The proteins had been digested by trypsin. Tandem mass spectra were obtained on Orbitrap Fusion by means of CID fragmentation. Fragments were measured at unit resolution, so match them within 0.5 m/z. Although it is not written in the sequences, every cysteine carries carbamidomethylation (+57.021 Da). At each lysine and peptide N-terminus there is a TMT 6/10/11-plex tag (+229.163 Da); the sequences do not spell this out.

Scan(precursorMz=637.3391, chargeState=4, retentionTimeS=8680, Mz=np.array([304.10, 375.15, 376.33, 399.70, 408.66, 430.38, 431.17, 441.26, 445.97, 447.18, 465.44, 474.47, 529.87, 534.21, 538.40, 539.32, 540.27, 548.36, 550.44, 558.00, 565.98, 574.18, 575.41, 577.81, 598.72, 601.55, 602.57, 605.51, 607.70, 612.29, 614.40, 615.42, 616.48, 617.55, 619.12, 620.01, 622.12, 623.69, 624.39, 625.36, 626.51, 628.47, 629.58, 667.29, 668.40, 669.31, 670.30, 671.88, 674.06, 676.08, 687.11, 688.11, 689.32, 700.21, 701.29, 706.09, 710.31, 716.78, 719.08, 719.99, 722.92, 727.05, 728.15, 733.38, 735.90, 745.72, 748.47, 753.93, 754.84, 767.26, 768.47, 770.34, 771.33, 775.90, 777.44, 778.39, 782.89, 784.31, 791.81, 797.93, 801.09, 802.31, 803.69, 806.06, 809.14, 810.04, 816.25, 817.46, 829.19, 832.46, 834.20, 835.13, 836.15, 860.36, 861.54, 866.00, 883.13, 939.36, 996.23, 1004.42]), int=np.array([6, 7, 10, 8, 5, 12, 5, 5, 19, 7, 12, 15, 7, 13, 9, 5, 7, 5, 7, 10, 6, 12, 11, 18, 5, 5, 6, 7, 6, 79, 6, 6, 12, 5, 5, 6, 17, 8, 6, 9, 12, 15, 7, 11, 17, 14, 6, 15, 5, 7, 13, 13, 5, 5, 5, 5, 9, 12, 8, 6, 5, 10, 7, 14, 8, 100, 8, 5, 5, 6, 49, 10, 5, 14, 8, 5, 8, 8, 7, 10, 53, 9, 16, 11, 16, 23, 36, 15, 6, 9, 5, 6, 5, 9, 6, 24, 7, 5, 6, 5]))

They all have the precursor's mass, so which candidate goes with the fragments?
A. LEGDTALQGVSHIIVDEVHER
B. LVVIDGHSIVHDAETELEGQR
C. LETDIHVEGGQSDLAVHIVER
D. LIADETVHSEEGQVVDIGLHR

A, that is, LEGDTALQGVSHIIVDEVHER. Ion matches (b and y): 23 for A, 9 for B, 9 for C and 11 for D.

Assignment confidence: confident, 99%
Annotated peaks: y2 304.10, y3 441.26, y4 540.27, y6 784.31, y11^2 667.29, y12^2 716.78, y13^2 745.72, y15^2 866.00, y15^3 577.81, b6 816.25, b13^2 775.90, b14^2 832.46